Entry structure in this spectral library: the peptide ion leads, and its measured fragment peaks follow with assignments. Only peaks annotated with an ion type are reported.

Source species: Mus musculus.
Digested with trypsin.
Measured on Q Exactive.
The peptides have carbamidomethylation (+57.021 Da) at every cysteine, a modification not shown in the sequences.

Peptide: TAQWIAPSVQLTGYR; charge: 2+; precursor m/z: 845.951
1020.548 → 999 [y9]
1091.585 → 900 [y10]
101.072 → 849 [imm Q]
301.151 → 492 [b3]
1204.669 → 353 [y11]
173.092 → 332 [b2]
145.097 → 219 [a2]
487.231 → 190 [b4]
175.119 → 162 [y1]
1390.749 → 153 [y12]
272.176 → 149 [internal WI-CO]
315.145 → 141 [internal QW]
287.151 → 139 [internal QW-CO]
159.092 → 135 [imm W]
200.103 → 109 [internal AQ]
300.171 → 91 [internal WI]
459.236 → 75 [a4]
412.221 → 74 [internal PSVQ]
737.397 → 63 [y6]
386.182 → 53 [internal AQW]
266.150 → 51 [internal PSV-H2O]
283.140 → 49 [b3-H2O]
923.498 → 47 [y8]
1003.529 → 47 [y9-NH3]
369.214 → 46 [internal IAPS]
496.251 → 44 [y4]
609.334 → 44 [y5]
1002.530 → 42 [y9-H2O]
395.203 → 41 [y3]
510.777 → 41 [y9²⁺]
469.219 → 37 [b4-H2O]
155.082 → 35 [b2-H2O]
136.076 → 35 [imm Y]
185.092 → 33 [internal PS]
410.218 → 33 [y7-NH3²⁺]
836.464 → 33 [y7]
1073.570 → 30 [y10-H2O]
600.313 → 30 [b5]
158.092 → 29 [y1-NH3]
720.367 → 28 [y6-NH3]
256.129 → 28 [internal APS]
371.208 → 28 [internal WIA]
428.230 → 27 [internal QWI]
284.161 → 26 [internal PSV]
315.164 → 16 [internal SVQ]
Reliability: firm, 99%

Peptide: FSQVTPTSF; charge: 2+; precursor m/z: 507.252
120.081 → 999 [imm F]
166.086 → 462 [y1]
101.072 → 283 [imm Q]
253.118 → 181 [y2]
199.108 → 148 [internal TP]
207.113 → 144 [a2]
235.108 → 132 [b2]
171.113 → 129 [internal TP-CO]
216.098 → 106 [internal SQ]
345.156 → 80 [b3-H2O]
181.097 → 79 [internal TP-H2O]
363.166 → 69 [b3]
268.129 → 65 [internal PTS-H2O]
189.087 → 50 [internal TS]
451.219 → 47 [y4]
201.124 → 46 [internal VT]
315.167 → 35 [internal SQV]
183.113 → 32 [internal VT-H2O]
161.092 → 29 [internal TS-CO]
286.139 → 29 [internal PTS]
311.172 → 29 [internal QVT-H2O]
217.097 → 27 [b2-H2O]
462.235 → 26 [b4]
171.077 → 26 [internal TS-H2O]
228.134 → 24 [internal QV]
200.140 → 23 [internal QV-CO]
282.145 → 22 [internal TPT-H2O]
545.273 → 19 [b5-H2O]
354.166 → 18 [y3]
433.209 → 18 [y4-H2O]
198.088 → 18 [internal SQ-H2O]
434.240 → 17 [a4]
329.183 → 17 [internal QVT]
563.284 → 17 [b5]
336.156 → 15 [y3-H2O]
300.155 → 14 [internal TPT]
335.172 → 13 [a3]
Reliability: firm, 99%